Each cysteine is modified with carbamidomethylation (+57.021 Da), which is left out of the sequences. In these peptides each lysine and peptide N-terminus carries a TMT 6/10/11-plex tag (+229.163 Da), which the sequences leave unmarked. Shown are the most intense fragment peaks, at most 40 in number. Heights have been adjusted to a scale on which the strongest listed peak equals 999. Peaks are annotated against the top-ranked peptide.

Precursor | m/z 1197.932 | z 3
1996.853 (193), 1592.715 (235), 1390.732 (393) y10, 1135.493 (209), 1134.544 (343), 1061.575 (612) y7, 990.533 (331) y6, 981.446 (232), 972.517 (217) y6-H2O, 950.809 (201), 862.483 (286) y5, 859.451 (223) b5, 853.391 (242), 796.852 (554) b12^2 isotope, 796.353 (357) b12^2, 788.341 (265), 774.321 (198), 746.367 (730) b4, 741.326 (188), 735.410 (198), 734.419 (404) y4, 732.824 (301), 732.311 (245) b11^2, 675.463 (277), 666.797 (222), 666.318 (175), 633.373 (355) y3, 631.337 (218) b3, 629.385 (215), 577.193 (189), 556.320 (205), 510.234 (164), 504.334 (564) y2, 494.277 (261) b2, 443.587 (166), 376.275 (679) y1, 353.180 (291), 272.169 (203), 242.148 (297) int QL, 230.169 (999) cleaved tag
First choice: TYHDLCDGSANQLQQLQSELAQQTEQK
Estimated probability: 0.99
Monoisotopic mass: 3590.7677 Da | Source protein: Microtubule-actin cross-linking factor 1, isoforms 1/2/3/4 (Macf1, Q9QXZ0) | Residues the ladder does not order: T1-Y2, C6-N11, L13-Q17, S18-L20

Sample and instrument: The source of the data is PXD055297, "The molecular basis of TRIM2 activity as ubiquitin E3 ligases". Species listed for the study: Homo sapiens and Mus musculus. Conditions of this sample: method: TMT isobaric labelling, high pH reversed-phase fractionation, nanoLC-MS/MS DDA; fraction: fraction 11. enzyme=trypsin. These are HCD spectra.